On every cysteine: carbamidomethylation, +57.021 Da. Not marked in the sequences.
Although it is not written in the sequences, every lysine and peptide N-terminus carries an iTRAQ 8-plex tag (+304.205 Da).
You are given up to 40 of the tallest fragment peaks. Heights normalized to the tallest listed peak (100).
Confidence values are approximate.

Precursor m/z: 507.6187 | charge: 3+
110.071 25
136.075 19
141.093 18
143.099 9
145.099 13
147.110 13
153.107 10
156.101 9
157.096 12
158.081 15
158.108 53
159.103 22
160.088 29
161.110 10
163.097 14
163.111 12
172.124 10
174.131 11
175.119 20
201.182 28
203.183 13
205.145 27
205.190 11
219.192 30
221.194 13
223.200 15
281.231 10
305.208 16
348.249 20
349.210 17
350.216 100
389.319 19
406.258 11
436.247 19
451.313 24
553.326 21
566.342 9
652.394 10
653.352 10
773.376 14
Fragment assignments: b1 at 406.26, y1 at 451.31, b2 at 553.33, y2 at 566.34, b3 at 652.39
Matches:
#1 TFVTSDDK [0.90]
Modifications: only the fixed ones
Elemental formula: C53[13C]14H109N15[15N]2O22
Monoisotopic mass: 1519.8343 Da
Mass error: -0.1 ppm
Intensity explained: 10%
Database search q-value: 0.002
From protein: Caspase (C7M84_006033, A0A3R7P4U4)
Observed mass: 1519.834 Da
Order taken from the database: T4-D6

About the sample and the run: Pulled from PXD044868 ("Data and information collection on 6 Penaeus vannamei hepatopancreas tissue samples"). The sample material stems from Penaeus vannamei. Sample details: material: hepatopancreas; treatment: white spot syndrome virus infection; time: 12 h post infection. Proteins were subjected to digestion with trypsin. Acquired on Q Exactive HF.